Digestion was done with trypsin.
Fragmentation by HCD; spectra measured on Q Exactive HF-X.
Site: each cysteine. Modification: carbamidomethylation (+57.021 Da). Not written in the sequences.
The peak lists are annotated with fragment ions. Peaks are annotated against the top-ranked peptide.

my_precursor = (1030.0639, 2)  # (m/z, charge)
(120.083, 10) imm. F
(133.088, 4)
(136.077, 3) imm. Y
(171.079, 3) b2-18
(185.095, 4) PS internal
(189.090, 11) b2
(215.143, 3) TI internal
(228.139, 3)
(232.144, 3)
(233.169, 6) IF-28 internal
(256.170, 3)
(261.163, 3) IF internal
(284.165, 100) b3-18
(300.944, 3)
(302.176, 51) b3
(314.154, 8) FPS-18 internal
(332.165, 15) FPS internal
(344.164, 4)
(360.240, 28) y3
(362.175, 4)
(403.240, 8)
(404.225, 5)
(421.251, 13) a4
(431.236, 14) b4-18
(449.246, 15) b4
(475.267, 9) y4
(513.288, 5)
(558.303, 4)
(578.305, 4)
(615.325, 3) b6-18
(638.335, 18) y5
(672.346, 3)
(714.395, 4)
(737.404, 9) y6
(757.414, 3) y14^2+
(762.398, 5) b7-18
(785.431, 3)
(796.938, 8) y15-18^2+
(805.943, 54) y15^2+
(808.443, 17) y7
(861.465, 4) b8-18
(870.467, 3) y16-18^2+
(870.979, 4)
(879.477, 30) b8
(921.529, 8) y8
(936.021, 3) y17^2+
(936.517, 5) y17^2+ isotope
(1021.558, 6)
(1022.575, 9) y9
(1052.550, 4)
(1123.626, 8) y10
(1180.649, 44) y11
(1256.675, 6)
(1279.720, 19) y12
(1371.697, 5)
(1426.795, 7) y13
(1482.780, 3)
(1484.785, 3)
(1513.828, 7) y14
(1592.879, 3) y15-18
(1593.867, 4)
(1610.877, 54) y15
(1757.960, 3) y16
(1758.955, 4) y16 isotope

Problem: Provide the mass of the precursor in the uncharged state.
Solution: 2058.113 Da, from (m/z − 1.00728) × 2.

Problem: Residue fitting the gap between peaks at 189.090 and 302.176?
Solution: The match is leucine or isoleucine (L/I): gap 113.086, residue mass 113.084.

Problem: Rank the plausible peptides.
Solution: STIFPSFVGTTIAVYDGRK
Confidence: 99%

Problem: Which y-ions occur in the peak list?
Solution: y3, y4, y5, y6, y7, y8, y9, y10, y11, y12, y13, y14, y15, y16 and y17.

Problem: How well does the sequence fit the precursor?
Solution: Calc. m/z 1030.0466, error +16.8 ppm.